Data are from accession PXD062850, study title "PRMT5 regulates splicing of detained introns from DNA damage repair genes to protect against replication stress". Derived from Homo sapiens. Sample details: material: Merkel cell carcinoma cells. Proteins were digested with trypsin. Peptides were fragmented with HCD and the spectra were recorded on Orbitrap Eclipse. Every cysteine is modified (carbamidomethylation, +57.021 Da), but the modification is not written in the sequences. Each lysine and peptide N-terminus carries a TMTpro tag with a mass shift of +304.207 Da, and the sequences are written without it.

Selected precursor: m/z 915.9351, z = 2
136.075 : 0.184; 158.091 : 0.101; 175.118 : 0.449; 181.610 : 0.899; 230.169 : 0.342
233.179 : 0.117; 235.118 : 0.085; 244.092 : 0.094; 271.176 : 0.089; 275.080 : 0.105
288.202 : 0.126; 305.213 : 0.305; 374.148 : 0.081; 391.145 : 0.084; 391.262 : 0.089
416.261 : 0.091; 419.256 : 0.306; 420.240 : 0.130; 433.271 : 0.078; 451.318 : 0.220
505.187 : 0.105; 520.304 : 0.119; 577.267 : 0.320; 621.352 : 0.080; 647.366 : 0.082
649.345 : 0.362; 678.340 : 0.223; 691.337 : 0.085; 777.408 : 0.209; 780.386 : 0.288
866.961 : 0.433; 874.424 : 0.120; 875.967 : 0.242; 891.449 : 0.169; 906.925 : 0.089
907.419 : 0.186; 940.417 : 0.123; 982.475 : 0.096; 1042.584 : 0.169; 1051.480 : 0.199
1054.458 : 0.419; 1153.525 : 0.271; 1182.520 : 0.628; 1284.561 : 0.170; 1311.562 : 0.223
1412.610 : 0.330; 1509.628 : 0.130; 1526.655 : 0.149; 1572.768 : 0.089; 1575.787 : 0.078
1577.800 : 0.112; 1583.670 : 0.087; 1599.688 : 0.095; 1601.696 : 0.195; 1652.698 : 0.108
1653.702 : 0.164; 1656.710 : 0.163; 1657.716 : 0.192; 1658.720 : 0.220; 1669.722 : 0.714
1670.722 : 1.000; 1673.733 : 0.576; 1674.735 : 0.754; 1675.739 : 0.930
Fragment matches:
ion	m/z
y1 +R	175.118
y2 +L	288.202
y3 +Q	416.261
y5 +MM	678.340
y6 +V	777.408
y7 +N	891.449
y8 +C	1051.480
y9 +M	1182.520
y10 +E	1311.562
y11 +T	1412.610
b1 +N	419.256
b2 +T	520.304
b3 +E	649.345
b4 +M	780.386
b5 +C	940.417
b6 +N	1054.458
b7 +V	1153.525
b8 +M	1284.561
y1-NH3	158.091
y2-NH3	271.176
y7-NH3	874.424
a1	391.262
a3	621.352
p-H2O²⁺	906.925
p-NH3²⁺	907.419
internal CNV	374.148
internal MMQ	391.145
internal MCNV	505.187
cleaved tag	305.213
Rank 1: NTEMCNVMMQLR (high)
Modifications: only the fixed ones
Monoisotopic mass: 1829.8581 Da
Error: -1.3 ppm
Explained intensity: 39%
Organism: Homo sapiens
Residues whose order the peaks leave open: none